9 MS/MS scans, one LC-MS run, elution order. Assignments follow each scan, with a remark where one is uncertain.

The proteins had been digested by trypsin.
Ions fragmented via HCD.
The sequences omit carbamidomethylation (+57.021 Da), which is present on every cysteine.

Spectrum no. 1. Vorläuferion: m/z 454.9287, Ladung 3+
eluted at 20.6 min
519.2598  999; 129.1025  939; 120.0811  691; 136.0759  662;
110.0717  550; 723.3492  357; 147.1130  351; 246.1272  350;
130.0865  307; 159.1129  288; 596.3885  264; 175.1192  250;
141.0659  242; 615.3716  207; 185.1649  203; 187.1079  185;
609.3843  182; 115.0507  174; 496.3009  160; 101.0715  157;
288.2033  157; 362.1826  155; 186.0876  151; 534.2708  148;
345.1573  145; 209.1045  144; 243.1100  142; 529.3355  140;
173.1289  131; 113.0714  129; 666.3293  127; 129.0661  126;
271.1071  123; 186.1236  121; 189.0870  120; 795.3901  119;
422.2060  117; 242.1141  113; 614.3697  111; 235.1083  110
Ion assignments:
- 147.1130: y1 +K
- 596.3885: y5
- 129.1025: y1-H2O
- 130.0865: y1-NH3
- 246.1272: a2
- 110.0717: imm H
Shortlist:
  CIHSVGLPRPVK - 0.60
  other - 0.40
Likely also present: GGAGFPSGMK, 2+, precursor 454.72. Ions: b2 115.0507, b3 186.0876, b4 243.1100, y4 422.2060, y5 519.2598, y6 666.3293, y7 723.3492

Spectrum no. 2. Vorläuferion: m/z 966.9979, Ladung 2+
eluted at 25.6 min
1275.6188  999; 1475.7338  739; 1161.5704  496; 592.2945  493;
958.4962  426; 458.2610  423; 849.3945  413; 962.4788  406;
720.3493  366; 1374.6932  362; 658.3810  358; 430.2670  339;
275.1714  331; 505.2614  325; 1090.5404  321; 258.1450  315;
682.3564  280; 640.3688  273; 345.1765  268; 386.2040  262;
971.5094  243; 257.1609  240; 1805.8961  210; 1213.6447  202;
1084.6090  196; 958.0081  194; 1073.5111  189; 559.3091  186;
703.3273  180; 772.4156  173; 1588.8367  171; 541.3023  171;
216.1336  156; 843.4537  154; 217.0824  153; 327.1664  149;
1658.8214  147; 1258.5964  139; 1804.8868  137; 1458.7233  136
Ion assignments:
- 275.1714: y2 +QK
- 505.2614: y4 +TE
- 592.2945: y5 +S
- 720.3493: y6 +Q
- 849.3945: y7 +E
- 962.4788: y8 +L
- 1090.5404: y9 +Q
- 1161.5704: y10 +A
- 1275.6188: y11 +N
- 1374.6932: y12 +V
- 1475.7338: y13 +T
- 1588.8367: y14 +I
- 1804.8868: y16 +SE
- 216.1336: b2 +KS
- 345.1765: b3 +E
- 458.2610: b4 +I
- 559.3091: b5 +T
- 658.3810: b6 +V
- 772.4156: b7 +N
- 843.4537: b8 +A
- 971.5094: b9 +Q
- 1084.6090: b10 +L
- 1213.6447: b11 +E
- 1658.8214: b15
- 257.1609: y2-H2O
- 258.1450: y2-NH3
- 386.2040: y3-H2O
- 703.3273: y6-NH3
- 1073.5111: y9-NH3
- 1258.5964: y11-NH3
- 1458.7233: y13-NH3
- 327.1664: b3-H2O
- 541.3023: b5-H2O
- 640.3688: b6-H2O
- 430.2670: a4
- 958.4962: parent-NH3^2+
- 217.0824: int. SE
- 1805.8961: y16 isotope
Shortlist:
  KSEITVNAQLEQSTEQK - 0.99

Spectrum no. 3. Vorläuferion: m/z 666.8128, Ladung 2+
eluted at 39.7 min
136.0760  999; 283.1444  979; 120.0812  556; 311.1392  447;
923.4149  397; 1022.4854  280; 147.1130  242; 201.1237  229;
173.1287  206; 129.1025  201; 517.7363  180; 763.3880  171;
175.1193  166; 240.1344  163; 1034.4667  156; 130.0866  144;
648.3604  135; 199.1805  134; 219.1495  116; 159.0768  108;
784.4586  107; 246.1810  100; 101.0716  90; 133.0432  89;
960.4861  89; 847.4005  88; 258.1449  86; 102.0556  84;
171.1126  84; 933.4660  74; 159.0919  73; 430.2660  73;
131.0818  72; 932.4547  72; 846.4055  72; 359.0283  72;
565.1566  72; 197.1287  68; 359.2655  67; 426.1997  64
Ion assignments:
- 147.1130: y1 +K
- 246.1810: y2 +V
- 359.2655: y3 +L
- 648.3604: y6 +SSD
- 763.3880: y7 +D
- 923.4149: y8 +C
- 1022.4854: y9 +V
- 311.1392: b2 +YF
- 129.1025: y1-H2O
- 130.0866: y1-NH3
- 283.1444: a2
- 120.0812: imm F
- 133.0432: imm C(cam)
- 136.0760: imm Y
Shortlist:
  YFVCDSSDLVK - 0.99

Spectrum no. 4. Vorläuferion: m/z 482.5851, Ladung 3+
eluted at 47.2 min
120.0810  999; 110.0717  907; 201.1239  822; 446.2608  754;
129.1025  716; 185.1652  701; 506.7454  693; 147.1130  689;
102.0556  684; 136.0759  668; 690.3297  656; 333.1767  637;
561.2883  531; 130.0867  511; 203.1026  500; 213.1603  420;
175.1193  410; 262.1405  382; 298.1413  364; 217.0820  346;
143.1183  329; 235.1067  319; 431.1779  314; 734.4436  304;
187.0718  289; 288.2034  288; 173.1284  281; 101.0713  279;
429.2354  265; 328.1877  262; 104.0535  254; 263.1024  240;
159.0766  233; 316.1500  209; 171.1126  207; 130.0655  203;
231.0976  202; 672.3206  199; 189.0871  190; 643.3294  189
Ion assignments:
- 147.1130: y1 +K
- 333.1767: y3 +GE
- 446.2608: y4 +I
- 561.2883: y5 +D
- 690.3297: y6 +E
- 213.1603: b2 +IV
- 328.1877: b3 +D
- 429.2354: b4 +T
- 643.3294: b6 +VD
- 129.1025: y1-H2O
- 130.0867: y1-NH3
- 316.1500: y3-NH3
- 672.3206: y6-H2O
- 185.1652: a2
- 431.1779: int. DTVD
- 102.0556: imm E
Shortlist:
  IVDTVDIEDIGEK - 0.99

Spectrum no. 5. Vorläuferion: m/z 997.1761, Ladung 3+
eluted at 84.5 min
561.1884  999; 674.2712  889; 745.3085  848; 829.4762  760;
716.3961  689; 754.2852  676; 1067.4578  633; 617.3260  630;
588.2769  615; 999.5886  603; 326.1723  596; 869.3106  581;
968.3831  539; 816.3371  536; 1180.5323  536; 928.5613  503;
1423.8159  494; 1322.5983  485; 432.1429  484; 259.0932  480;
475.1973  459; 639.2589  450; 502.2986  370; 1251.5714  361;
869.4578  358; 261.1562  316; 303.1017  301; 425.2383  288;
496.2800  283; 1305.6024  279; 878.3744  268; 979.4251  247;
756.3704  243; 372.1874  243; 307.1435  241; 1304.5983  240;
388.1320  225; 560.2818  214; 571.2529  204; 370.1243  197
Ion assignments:
- 261.1562: y2 +NK
- 502.2986: y4 +LQ
- 617.3260: y5 +D
- 716.3961: y6 +V
- 829.4762: y7 +L
- 999.5886: y9 +AV
- 1423.8159: y13
- 475.1973: b4
- 588.2769: b5 +L
- 756.3704: b7 +PA
- 869.4578: b8 +L
- 372.1874: y3-NH3
- 571.2529: b5-NH3
- 326.1723: int. PLD
- 425.2383: int. PLDV
- 496.2800: int. PLDVA
Shortlist:
  LSCNLPALGTCYDTPLDVAVLVDLQNK - 0.90

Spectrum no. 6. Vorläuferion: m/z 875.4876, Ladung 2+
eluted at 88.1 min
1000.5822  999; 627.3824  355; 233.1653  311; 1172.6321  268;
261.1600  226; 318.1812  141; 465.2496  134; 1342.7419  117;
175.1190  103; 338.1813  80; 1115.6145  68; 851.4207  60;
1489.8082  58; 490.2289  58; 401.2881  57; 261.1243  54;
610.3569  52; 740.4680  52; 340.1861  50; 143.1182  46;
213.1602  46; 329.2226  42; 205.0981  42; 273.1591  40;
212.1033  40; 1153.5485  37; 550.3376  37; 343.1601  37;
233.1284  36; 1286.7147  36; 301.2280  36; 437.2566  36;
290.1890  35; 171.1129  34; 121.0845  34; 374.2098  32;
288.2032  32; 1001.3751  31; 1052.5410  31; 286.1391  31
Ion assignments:
- 175.1190: y1 +R
- 288.2032: y2 +I
- 401.2881: y3 +L
- 627.3824: y5 +PE
- 740.4680: y6 +I
- 1000.5822: y8 +PY
- 1115.6145: y9 +D
- 1172.6321: y10 +G
- 1342.7419: y12 +GI
- 1489.8082: y13 +F
- 261.1600: b2 +FL
- 465.2496: b4 +FG
- 610.3569: y5-NH3
- 233.1653: a2
- 437.2566: a4
- 143.1182: int. GI-CO
- 171.1129: int. GI
- 205.0981: int. FG
- 233.1284: int. PY-CO
- 261.1243: int. PY
- 286.1391: int. IGD
- 318.1812: int. LFG
- 340.1861: int. IPE
- 343.1601: int. GIGD
- 374.2098: int. PYI
Shortlist:
  FLFGIGDPYIPELIR - 0.99

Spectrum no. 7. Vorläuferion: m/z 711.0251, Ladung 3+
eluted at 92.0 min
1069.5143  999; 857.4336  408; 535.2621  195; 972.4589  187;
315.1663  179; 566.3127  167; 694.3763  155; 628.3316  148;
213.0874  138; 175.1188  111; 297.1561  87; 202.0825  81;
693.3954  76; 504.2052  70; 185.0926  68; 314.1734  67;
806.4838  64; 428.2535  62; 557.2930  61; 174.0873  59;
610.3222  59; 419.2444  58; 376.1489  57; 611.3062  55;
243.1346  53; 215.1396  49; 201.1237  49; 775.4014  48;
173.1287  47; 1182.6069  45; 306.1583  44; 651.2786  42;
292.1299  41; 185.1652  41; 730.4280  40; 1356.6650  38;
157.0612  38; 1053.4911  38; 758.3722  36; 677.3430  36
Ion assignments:
- 175.1188: y1 +R
- 306.1583: y2 +M
- 419.2444: y3 +L
- 566.3127: y4 +F
- 694.3763: y5 +Q
- 857.4336: y6 +Y
- 972.4589: y7 +D
- 1069.5143: y8 +P
- 535.2621: y8^2+
- 1182.6069: y9 +L
- 1356.6650: y11 +SS
- 202.0825: b2 +NS
- 315.1663: b3 +I
- 428.2535: b4 +L
- 557.2930: b5 +E
- 628.3316: b6 +A
- 775.4014: b7 +F
- 677.3430: y5-NH3
- 297.1561: b3-H2O
- 610.3222: b6-H2O
- 611.3062: b6-NH3
- 758.3722: b7-NH3
- 174.0873: a2
- 173.1287: int. SI-CO
- 185.0926: int. PD-CO
- 201.1237: int. SI
- 213.0874: int. PD
- 215.1396: int. LE-CO
- 243.1346: int. LE
- 292.1299: int. YQ
- 314.1734: int. LEA
- 376.1489: int. PDY
- 651.2786: int. PDYQF
Shortlist:
  NSILEAFSSLPDYQFLMR - 0.99

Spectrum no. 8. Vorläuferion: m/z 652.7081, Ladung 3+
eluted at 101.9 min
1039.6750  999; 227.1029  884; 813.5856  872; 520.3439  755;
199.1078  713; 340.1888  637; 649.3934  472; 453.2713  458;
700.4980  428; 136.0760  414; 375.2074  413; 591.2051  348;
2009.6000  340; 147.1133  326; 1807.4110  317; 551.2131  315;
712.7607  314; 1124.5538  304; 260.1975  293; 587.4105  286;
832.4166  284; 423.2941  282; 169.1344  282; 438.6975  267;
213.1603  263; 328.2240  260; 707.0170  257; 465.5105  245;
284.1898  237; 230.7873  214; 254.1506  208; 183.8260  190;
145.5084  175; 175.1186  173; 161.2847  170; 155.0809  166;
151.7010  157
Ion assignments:
- 147.1133: y1 +K
- 260.1975: y2 +L
- 587.4105: y5 +LTI
- 700.4980: y6 +L
- 813.5856: y7 +I
- 1039.6750: y9 +PE
- 520.3439: y9^2+
- 551.2131: b5
- 591.2051: b6-NH3
- 254.1506: int. GPV
- 328.2240: int. LLT
- 340.1888: int. IPE
- 453.2713: int. IPEI
- 649.3934: int. PVIPEI
- 136.0760: imm Y
Shortlist:
  SADNYGPVIPEILLTILK - 0.90

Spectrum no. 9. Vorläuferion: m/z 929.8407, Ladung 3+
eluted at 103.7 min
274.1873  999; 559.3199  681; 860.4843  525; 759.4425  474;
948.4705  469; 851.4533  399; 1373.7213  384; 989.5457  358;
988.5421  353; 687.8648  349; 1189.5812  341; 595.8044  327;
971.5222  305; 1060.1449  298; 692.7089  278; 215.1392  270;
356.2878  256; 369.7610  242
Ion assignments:
- 274.1873: y2 +VR
- 559.3199: y5 +GID
- 759.4425: y7 +SL
- 860.4843: y8 +T
- 988.5421: y9 +Q
- 1373.7213: b13
- 971.5222: y9-NH3
- 215.1392: int. LT
- 989.5457: y9 isotope
Shortlist:
  KSELTSTEAIELAIEALQTSLGIDVR - 0.90